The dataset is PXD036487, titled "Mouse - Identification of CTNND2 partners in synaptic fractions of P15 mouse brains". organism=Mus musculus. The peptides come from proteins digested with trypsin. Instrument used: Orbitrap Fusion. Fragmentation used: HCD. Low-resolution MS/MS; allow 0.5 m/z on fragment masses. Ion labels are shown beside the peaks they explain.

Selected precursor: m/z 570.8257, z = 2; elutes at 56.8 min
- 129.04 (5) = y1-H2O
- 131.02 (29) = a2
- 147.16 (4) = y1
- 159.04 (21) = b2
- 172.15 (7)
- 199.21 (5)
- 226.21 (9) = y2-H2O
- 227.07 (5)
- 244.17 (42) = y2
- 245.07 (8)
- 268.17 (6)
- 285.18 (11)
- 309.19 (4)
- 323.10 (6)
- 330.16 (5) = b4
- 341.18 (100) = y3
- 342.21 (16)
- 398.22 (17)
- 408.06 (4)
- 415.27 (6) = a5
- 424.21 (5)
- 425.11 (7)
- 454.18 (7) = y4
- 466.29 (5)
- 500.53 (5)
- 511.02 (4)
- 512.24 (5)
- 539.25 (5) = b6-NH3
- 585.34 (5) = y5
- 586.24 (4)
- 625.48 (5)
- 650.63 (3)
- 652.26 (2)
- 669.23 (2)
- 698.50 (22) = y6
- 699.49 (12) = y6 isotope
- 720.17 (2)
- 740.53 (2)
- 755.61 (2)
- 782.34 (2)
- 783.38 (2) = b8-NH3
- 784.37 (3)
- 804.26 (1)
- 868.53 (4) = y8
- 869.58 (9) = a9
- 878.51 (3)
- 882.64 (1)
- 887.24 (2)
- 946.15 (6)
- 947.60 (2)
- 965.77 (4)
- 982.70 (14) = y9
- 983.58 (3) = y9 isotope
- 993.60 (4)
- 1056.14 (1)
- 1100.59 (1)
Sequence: SANGLLMLPPK, very strong, 99%
Mods: none | Calculated mass: 1139.6373 Da | Mass error: -0.4 ppm | Bond coverage: 9 of 10 | Source protein: Gephyrin (Gphn, Q8BUV3) | Position in protein: 738-748 | Protein's organism: Mus musculus | Neutral mass: 1139.637 Da | Order not fixed by the main ion series: S1-A2